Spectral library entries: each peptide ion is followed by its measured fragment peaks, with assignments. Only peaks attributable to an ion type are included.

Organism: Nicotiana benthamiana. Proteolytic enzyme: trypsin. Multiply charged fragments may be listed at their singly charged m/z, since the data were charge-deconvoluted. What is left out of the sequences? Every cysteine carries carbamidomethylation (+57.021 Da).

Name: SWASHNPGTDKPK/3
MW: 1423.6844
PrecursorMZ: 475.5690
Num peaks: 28
110.072 21 imm(H)
129.102 25 y1-H2O
147.113 7 y1
159.092 9 imm(W)
225.098 13 internal-SH
226.155 9 y2-H2O
244.166 28 y2
246.124 100 a2
252.109 17 internal-HN
274.118 49 b2
278.125 9 internal-ASH-H2O
296.135 17 internal-ASH
339.141 6 internal-SHN
371.156 7 internal-PGTD
372.260 11 y3
410.178 41 b8-H2O++
499.251 13 internal-PGTDK
567.289 6 y11-H2O++
588.335 9 y5
645.357 8 y6
683.289 4 b6
724.400 9 y7-H2O
742.410 72 y7
856.453 17 y8
993.510 16 y9
1080.543 9 y10
1134.556 10 y11-NH3
1151.580 61 y11
Match confidence: 99%

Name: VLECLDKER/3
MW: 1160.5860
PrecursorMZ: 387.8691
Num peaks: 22
102.055 14 imm(E)
112.087 5 imm(R-NH3)
133.043 16 imm(C(cam))
158.092 4 y1-NH3
175.119 45 y1
185.165 78 a2
201.123 11 internal-LD-CO
213.160 13 b2
215.139 43 internal-LE-CO
229.118 4 internal-LD
243.134 23 internal-LE
272.069 20 internal-EC-H2O
290.080 10 internal-EC
304.161 15 y2
403.165 7 internal-LEC
432.257 50 y3
547.284 53 y4
660.368 56 y5
820.398 100 y6
931.430 59 y7-H2O
949.441 44 y7
1062.525 52 y8
Match confidence: 99%